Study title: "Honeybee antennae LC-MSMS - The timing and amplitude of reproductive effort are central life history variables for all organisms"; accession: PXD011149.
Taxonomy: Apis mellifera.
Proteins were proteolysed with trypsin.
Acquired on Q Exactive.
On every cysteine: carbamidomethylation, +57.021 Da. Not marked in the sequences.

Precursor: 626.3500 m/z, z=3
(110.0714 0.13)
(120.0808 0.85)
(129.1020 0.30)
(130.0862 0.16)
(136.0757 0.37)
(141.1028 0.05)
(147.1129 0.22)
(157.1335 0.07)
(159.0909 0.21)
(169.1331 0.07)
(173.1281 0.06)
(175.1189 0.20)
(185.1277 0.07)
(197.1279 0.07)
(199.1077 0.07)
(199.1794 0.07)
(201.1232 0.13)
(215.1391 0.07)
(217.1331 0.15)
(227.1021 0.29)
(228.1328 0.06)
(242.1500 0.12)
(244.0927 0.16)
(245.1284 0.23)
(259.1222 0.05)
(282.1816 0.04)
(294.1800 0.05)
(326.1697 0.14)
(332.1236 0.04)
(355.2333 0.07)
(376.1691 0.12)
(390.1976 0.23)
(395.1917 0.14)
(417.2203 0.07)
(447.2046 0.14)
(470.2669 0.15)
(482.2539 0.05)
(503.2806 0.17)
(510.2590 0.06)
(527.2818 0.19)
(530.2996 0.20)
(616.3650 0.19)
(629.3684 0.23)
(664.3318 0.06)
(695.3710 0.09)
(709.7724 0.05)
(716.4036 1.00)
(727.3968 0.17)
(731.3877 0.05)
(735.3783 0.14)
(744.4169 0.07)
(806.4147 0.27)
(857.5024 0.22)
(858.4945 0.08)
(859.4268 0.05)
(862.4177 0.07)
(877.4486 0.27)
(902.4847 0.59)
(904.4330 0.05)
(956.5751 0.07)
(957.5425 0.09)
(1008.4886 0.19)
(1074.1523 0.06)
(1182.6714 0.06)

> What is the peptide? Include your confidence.
LAENVPAPEVLQIINEK
Assignment confidence: very strong
Runners-up: none close

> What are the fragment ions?
129.1020 is y1-H2O | 130.0862 is y1-NH3 | 147.1129 is y1 | 157.1335 is a2 | 185.1277 is b2 | 326.1697 is PEV internal | 355.2333 is LQI internal | 390.1976 is y3 | 395.1917 is PAPE internal | 503.2806 is y4 | 510.2590 is b5-NH3 | 527.2818 is b5 | 616.3650 is y5 | 695.3710 is b7 | 727.3968 is y6-NH3 | 744.4169 is y6 | 857.5024 is y7 | 904.4330 is b9-NH3 | 956.5751 is y8 | 1182.6714 is y10

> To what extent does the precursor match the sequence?
The calculated m/z comes out at 626.3508, for an error of -1.3 ppm.

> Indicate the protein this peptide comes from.
protein disulfide-isomerase (412526, A0A7M7R900), residues 258 to 274.